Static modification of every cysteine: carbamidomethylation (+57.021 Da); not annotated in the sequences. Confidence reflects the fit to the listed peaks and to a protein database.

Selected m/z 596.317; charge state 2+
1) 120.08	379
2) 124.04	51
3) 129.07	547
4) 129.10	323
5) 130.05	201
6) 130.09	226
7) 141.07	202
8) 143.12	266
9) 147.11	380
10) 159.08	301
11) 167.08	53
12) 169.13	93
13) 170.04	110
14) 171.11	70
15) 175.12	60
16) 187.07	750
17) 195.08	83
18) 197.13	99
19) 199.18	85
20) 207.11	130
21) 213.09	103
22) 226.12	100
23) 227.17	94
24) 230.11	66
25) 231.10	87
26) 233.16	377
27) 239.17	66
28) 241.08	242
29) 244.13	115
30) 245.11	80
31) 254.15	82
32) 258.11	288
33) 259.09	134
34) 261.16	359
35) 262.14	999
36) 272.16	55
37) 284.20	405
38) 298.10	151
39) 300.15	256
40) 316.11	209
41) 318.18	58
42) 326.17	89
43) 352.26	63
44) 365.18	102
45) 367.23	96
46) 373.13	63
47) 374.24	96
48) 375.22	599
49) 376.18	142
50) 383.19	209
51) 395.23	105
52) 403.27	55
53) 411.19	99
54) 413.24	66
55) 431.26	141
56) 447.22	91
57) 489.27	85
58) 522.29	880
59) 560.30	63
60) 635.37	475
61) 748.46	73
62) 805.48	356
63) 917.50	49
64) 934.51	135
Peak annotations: 147.11 y1, 262.14 y2, 375.22 y3, 522.29 y4, 635.37 y5, 748.46 y6, 805.48 y7, 934.51 y8, 129.07 b2, 258.11 b3, 129.10 y1-H2O, 130.09 y1-NH3, 244.13 y2-H2O, 245.11 y2-NH3, 917.50 y8-NH3, 230.11 a3, 143.12 internal-GI-CO, 159.08 internal-GE-CO, 171.11 internal-GI, 187.07 internal-GE, 199.18 internal-II-CO, 227.17 internal-II, 231.10 internal-EE-CO, 233.16 internal-IF-CO, 241.08 internal-EE-H2O, 259.09 internal-EE, 261.16 internal-IF, 284.20 internal-GII, 298.10 internal-GEE-H2O, 300.15 internal-EGI, 316.11 internal-GEE, 373.13 internal-GEEG, 374.24 internal-IIF, 376.18 internal-FLD, 413.24 internal-EGII, 431.26 internal-GIIF, 489.27 internal-IFLD, 120.08 imm F
First choice: AGEEGIIFLDK
Probability: 0.99
Alternatives: none in contention
Mods: none
Chemical formula: C54H86N12O18
Intensity explained: 80%
Bond coverage: 9 of 10
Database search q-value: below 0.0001
Taxon: Proteus mirabilis
Neutral mass: 1190.619 Da

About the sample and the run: The study's record names Candida albicans and Proteus mirabilis HI4320. Recorded for this sample: strain: HI4320; medium: KBM cell culture medium; treatment: none (unconditioned medium); time: 5 h. Cleaved with trypsin. Instrument for these spectra: Q Exactive HF.